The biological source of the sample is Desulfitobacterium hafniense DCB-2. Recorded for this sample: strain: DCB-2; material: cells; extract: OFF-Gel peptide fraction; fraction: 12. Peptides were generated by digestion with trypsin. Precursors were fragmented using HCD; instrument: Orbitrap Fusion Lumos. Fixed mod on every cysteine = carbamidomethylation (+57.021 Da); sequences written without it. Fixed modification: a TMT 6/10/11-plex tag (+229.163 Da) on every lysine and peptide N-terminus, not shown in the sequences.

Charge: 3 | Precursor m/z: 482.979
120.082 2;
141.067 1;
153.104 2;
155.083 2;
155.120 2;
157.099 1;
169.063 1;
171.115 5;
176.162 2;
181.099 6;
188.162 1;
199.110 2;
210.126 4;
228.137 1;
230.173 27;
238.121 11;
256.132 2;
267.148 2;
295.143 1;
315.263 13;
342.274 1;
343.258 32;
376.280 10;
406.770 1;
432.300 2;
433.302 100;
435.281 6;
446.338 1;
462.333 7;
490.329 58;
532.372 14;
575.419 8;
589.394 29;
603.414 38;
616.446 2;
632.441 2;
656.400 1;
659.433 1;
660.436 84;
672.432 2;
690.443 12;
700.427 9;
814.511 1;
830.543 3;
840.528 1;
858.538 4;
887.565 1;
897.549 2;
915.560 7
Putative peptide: IFLGPTGVGK, probability 80% / LFLGPTGVGK, probability 20%
Identified fragments (best match): imm. F 120.082; internal-GP 155.083; internal-GV 157.099; internal-LG 171.115; internal-PT-H2O 181.099; internal-PT 199.110; whole tag 230.173; internal-GPT-H2O 238.121; internal-GPT 256.132; a1+ 315.263; b1+ 343.258; y1+ 376.280; y2+ 433.302; a2+ 462.333; b2+ 490.329; y3+ 532.372; a3+ 575.419; y4+ 589.394; b3+ 603.414; a4+ 632.441; b4+ 660.436; y5-H2O+ 672.432; y5+ 690.443; a6+ 830.543; b6-H2O+ 840.528; b6+ 858.538; a7+ 887.565; b7-H2O+ 897.549; b7+ 915.560